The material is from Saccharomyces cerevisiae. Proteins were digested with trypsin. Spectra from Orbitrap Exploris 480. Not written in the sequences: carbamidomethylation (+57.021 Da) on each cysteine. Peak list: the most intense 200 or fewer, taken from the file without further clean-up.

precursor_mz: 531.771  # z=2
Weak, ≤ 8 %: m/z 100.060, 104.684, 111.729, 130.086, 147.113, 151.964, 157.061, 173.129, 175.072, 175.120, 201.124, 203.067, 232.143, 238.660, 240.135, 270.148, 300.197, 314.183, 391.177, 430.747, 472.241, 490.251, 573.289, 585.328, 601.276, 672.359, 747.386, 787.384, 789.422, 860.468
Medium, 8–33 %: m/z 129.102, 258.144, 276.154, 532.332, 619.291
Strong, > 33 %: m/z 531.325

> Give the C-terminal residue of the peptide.
Residue: lysine (K).

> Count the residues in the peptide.
Peptide length = 9 residues.

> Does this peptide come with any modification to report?
None.

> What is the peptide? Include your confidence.
- SDLKEVDEK - very high

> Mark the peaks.
  129.102 y1-18
  130.086 y1-17
  147.113 y1
  175.072 a2
  203.067 b2
  258.144 y2-18
  276.154 y2
  391.177 y3
  430.747 y7^2
  472.241 y4-18
  490.251 y4
  573.289 b5
  601.276 y5-18
  619.291 y5
  672.359 b6
  747.386 y6
  787.384 b7
  860.468 y7

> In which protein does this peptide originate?
Large ribosomal subunit protein uL24m (MRPL40, P36534), residues 44 to 52.

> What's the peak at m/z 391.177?
The signal at m/z 391.177 is annotated y3: the last 3 residues (DEK), charge 1+.

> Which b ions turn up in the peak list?
b2, b5, b6 and b7.